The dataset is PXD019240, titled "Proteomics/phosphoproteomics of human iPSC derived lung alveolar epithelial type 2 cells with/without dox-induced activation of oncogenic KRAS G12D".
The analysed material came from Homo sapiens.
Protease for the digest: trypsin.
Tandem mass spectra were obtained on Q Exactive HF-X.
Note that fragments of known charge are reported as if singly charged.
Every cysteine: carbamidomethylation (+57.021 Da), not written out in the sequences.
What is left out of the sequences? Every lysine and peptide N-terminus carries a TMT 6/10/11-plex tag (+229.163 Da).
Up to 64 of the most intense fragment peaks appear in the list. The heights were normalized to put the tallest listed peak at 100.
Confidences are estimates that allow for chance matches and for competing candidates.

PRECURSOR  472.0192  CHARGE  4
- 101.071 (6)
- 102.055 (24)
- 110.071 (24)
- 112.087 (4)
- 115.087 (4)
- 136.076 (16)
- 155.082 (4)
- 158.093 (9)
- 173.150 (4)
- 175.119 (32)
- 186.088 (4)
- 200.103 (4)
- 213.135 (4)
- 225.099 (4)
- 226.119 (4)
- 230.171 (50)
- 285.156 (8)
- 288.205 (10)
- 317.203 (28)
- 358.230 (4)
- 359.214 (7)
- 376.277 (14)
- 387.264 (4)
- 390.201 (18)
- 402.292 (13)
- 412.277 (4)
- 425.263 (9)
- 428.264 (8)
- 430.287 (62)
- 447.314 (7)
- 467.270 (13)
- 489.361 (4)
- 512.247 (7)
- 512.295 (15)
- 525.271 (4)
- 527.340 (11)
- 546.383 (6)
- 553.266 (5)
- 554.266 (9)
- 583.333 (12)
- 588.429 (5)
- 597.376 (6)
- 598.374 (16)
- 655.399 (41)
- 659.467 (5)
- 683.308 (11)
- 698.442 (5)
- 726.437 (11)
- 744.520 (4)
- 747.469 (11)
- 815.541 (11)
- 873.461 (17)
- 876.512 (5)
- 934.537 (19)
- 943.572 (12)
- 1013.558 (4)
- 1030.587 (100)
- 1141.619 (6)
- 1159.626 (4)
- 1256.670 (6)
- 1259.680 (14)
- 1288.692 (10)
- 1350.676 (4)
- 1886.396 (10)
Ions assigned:
102.055  immonium E
112.087  immonium R-17
155.082  int. PG
158.093  y1-17
175.119  y1
200.103  int. AGA
226.119  int. PAG
230.171  whole tag
317.203  b1
402.292  a2
412.277  b2-18
430.287  b2
467.270  y7^2
527.340  b3
598.374  b4
655.399  b5
698.442  a6
726.437  b6
747.469  y5
876.512  y6
1013.558  y8-17
1030.587  y8
1141.619  y9-18
1159.626  y9
Suggested sequence: SIPAGAEPGEKGSAR (prob. 0.99)
Modifications: only the fixed ones; Calculated mass: 1884.0471 Da; Matched intensity: 57%; Bonds covered: 11 of 14; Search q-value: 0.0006; From protein: Jupiter microtubule associated homolog 2 (JPT2, Q9H910); Residues: 132-146; Neutral mass: 1884.048 Da; Residues whose order the peaks leave open: K11-A14